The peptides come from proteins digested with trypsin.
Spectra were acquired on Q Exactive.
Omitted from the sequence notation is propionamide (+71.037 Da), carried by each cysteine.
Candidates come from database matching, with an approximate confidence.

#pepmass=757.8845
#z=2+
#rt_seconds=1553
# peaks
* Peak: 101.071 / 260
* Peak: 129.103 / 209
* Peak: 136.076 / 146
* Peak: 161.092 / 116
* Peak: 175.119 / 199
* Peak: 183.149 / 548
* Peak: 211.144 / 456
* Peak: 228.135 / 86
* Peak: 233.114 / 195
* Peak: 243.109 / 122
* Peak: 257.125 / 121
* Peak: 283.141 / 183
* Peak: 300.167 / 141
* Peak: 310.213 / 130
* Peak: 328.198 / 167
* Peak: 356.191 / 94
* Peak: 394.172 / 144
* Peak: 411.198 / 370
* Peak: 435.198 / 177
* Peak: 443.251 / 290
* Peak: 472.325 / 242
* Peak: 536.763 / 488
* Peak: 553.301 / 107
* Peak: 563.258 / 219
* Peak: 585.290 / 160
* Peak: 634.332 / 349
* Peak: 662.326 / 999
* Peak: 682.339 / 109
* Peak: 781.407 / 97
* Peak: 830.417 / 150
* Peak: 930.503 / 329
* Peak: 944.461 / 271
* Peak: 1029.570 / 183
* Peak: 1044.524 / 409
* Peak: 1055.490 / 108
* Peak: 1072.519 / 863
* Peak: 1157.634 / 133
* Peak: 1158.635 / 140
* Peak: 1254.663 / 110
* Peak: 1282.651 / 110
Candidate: RYDQVPANQPIVD (confidence 99%)
Mods: none
Elemental formula: C66H103N19O22
Monoisotopic mass: 1513.7525 Da
Mass error: +1.3 ppm
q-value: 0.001
Precursor neutral mass: 1513.754 Da
Order not fixed by the main ion series: R1-D3, P6-A7, V12-D13
Fragment assignments: 233.114 -> y2; 443.251 -> y4; 435.198 -> b3; 563.258 -> b4; 662.326 -> b5; 830.417 -> b7; 944.461 -> b8; 1072.519 -> b9; 536.763 -> b9++; 585.290 -> b10++; 1282.651 -> b11; 553.301 -> y5-H2O; 1055.490 -> b9-NH3; 634.332 -> a5; 1044.524 -> a9; 1254.663 -> a11; 183.149 -> int(PI-CO); 211.144 -> int(PI); 228.135 -> int(QV); 243.109 -> int(NQ); 283.141 -> int(PAN); 310.213 -> int(PIV); 411.198 -> int(PANQ); 101.071 -> imm(Q); 136.076 -> imm(Y)